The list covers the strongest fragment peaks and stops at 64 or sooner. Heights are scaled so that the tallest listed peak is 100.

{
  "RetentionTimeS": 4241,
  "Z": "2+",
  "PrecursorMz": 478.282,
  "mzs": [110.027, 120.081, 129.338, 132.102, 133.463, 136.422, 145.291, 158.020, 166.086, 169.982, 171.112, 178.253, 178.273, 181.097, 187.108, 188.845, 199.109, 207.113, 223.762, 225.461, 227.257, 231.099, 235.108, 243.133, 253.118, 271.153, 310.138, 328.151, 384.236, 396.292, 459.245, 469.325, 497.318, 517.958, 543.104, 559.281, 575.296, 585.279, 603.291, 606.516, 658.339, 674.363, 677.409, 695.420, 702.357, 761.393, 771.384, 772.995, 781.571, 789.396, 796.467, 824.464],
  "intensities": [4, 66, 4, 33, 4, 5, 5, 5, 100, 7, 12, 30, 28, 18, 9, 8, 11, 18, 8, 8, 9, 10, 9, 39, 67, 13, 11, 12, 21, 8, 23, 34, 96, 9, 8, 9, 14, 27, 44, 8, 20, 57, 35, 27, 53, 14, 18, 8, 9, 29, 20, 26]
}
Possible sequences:
* NRLIPTEL	0.98
Mods: none | Calculated mass: 954.5498 Da | Intensity explained: 33% | Backbone bonds with an ion: 5 of 7 | Organism: Homo sapiens | Residues whose order the peaks leave open: N1-R2, P5-T6
Interpreted peaks: 497.318 is b4; 243.133 is y2-18; 677.409 is b6-18; 469.325 is a4; 132.102 is y1; 695.420 is b6; 824.464 is b7; 459.245 is y4; 384.236 is b3; 796.467 is a7; 271.153 is b2; 328.151 is internal PTE; 310.138 is internal PTE-18

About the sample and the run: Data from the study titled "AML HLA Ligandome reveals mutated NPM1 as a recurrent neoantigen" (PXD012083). Origin (species): Homo sapiens. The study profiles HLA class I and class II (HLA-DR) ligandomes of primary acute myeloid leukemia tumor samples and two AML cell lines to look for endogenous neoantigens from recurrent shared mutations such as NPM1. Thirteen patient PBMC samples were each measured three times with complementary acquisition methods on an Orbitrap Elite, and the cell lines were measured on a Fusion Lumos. Sample conditions: clinical group: acute myeloid leukemia; extract: HLA-bound peptides (immunoprecipitation). These are peptides measured without any protease digest. Fragmented by HCD.